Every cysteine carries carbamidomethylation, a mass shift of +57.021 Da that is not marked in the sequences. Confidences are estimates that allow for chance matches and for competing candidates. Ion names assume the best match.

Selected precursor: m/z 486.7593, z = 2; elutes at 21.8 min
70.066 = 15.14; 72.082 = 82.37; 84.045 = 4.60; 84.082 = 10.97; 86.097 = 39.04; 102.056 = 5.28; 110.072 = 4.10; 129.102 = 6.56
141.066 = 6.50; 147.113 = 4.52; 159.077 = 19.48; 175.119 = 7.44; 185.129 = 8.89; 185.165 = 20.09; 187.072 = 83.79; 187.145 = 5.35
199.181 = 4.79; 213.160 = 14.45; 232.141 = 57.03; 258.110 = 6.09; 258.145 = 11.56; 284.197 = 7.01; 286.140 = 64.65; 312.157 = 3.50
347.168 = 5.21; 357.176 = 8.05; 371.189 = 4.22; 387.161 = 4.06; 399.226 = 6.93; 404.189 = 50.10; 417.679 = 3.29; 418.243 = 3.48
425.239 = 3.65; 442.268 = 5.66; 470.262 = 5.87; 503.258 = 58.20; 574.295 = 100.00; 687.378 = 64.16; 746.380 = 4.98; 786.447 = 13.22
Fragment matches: [(175.12, "y1 +R"), (503.26, "y4 +QAE"), (574.30, "y5 +A"), (786.45, "y7 +LV"), (187.07, "b2 +GE"), (399.23, "b4 +LV"), (470.26, "b5 +A"), (159.08, "a2"), (442.27, "a5"), (185.17, "int LV-28"), (213.16, "int LV"), (284.20, "int LVA"), (72.08, "Imm-V"), (84.05, "Imm-E-18"), (86.10, "Imm-L/I"), (102.06, "Imm-E")]
Interpretation: GELVAQAER (confidence 55%); or GEVLAQAER (confidence 45%)
Measured neutral mass: 971.504 Da

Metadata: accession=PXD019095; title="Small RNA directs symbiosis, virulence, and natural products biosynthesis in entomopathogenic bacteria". Derived from Photorhabdus laumondii. Protein digestion was performed with trypsin. MS used: Q Exactive.